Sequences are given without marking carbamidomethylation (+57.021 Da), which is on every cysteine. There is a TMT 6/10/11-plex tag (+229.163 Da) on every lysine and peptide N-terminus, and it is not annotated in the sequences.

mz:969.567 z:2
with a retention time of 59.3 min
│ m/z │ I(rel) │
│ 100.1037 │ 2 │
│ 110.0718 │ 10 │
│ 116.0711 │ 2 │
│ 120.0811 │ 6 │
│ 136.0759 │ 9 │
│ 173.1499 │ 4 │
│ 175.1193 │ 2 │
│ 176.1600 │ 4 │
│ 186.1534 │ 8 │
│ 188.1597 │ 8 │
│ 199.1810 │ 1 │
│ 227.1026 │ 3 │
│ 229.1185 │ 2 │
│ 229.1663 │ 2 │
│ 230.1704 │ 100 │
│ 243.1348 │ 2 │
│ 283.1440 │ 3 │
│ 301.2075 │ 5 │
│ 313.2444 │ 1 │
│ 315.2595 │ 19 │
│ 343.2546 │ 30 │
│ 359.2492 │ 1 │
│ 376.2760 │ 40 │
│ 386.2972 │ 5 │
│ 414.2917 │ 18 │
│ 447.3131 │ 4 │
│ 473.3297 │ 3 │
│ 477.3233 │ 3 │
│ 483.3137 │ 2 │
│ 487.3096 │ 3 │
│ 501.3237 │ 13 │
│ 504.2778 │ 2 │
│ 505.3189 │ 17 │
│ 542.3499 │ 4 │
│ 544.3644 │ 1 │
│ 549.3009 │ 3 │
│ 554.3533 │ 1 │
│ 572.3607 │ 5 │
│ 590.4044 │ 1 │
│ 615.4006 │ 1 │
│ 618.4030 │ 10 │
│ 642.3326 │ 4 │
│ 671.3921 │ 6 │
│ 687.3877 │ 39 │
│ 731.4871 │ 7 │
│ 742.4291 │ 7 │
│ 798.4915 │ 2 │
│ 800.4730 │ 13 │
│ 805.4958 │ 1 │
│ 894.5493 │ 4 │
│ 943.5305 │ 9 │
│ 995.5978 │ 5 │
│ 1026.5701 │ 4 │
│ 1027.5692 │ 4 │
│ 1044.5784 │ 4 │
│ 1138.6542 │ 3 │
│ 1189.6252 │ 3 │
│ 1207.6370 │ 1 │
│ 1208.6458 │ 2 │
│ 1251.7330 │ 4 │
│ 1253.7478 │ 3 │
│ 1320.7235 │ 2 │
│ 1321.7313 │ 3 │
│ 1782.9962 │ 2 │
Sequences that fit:
#1 LASADIE(me)TYLLEK - good, 90%
Modified residues: methylation on E7
Elemental formula: C83[13C]8H150N16[15N]2O27
Monoisotopic mass: 1937.1127 Da
Share of listed intensity explained: 78%
Bond coverage: 12 of 12
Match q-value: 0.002
Measured neutral mass: 1937.119 Da
Order taken from the database: none
Peaks accounted for: 136.0759 -> immonium Y | 229.1185 -> DI internal | 230.1704 -> whole tag | 243.1348 -> LE internal | 315.2595 -> a1 | 343.2546 -> b1 | 359.2492 -> y1-NH3 | 376.2760 -> y1 | 386.2972 -> a2 | 414.2917 -> b2 | 473.3297 -> a3 | 483.3137 -> b3-H2O | 487.3096 -> y2-H2O | 501.3237 -> b3 | 505.3189 -> y2 | 544.3644 -> a4 | 554.3533 -> b4-H2O | 572.3607 -> b4 | 618.4030 -> y3 | 687.3877 -> b5 | 731.4871 -> y4 | 800.4730 -> b6 | 894.5493 -> y5 | 943.5305 -> b7 | 995.5978 -> y6 | 1026.5701 -> b8-H2O | 1027.5692 -> b8-H2O isotope | 1044.5784 -> b8 | 1138.6542 -> y7 | 1189.6252 -> b9-H2O | 1207.6370 -> b9 | 1251.7330 -> y8 | 1320.7235 -> b10 | 1321.7313 -> b10 isotope

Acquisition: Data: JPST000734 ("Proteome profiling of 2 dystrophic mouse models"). Sample source (organism): Mus musculus. Sample details: strain: C57BL/6 background; material: tibialis anterior muscle; health: mixed: healthy and Duchenne muscular dystrophy models; multiplexed genotypes: wild type, mdx, mdx52 (3 mice each); fraction: IEF fraction 39. Proteolytic enzyme: trypsin. The instrument was Q Exactive, and the fragmentation method was HCD.